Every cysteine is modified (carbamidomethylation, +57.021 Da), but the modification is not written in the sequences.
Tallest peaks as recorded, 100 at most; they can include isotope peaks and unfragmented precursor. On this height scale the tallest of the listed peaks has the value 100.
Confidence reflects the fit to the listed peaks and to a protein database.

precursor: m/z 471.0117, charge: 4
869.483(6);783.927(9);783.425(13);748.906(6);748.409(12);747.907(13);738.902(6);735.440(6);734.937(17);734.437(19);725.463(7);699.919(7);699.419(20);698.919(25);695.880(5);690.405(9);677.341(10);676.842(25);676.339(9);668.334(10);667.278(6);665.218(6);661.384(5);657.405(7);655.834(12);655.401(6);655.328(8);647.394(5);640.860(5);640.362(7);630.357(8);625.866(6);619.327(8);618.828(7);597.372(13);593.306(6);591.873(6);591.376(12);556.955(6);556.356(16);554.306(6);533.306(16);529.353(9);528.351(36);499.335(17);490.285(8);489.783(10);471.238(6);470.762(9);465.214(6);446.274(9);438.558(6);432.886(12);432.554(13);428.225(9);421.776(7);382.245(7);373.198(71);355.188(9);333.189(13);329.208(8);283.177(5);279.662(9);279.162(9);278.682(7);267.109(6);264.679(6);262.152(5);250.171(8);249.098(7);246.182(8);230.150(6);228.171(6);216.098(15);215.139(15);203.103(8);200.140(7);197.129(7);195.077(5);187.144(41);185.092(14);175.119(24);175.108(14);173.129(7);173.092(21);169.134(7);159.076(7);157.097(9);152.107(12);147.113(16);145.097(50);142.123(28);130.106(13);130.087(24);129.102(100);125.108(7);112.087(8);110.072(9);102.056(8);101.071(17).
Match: LTTASQTNIKKS[Phospho]PGKVK
Est. probability: 98%
Formula: C78H142N23O28P
Mass error: +2.4 ppm
Intensity explained: 43%
Protein match: U3 small nucleolar RNA-associated protein NOL7 (NOL7, Q9UMY1)
Residues: 122-138
Organism: Homo sapiens
Neutral mass: 1880.018 Da
Order not shown by the fragments: L1-T2, S5-Q6, T7-S12, P13-K15
Peak annotations:
- 101.071: imm. Q
- 129.102: y1-H2O
- 130.087: y1-NH3
- 130.106: y1-H2O isotope
- 147.113: y1
- 187.144: a2
- 197.129: b2-H2O
- 215.139: b2
- 228.171: y2-H2O
- 246.182: y2
- 264.679: y5(2+)
- 283.177: int. PGK
- 382.245: int. PGKV
- 528.351: y5
- 529.353: y5 isotope
- 591.376: y11-H3PO4(2+)
- 591.873: y11-H3PO4(2+) isotope
- 597.372: y6-H3PO4
- 640.362: y11(2+)
- 640.860: y11(2+) isotope
- 655.401: y12-H3PO4(2+)
- 668.334: b12-H2O(2+)
- 695.880: y12-NH3(2+)
- 698.919: y13-H3PO4(2+)
- 699.419: y13-H3PO4(2+) isotope
- 699.919: y13-H3PO4(2+) 2nd isotope
- 725.463: y7-H3PO4
- 734.437: y14-H3PO4(2+)
- 734.937: y14-H3PO4(2+) isotope
- 735.440: y14-H3PO4(2+) 2nd isotope
- 738.902: y13-H2O(2+)
- 747.907: y13(2+)
- 748.409: y13(2+) isotope
- 748.906: y13(2+) 2nd isotope
- 783.425: y14(2+)
- 783.927: y14(2+) isotope

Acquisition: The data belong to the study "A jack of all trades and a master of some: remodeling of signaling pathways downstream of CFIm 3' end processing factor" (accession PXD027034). Source organism: Homo sapiens. Conditions of this sample: material: cultured cells (cell line). Instrument: Q Exactive HF.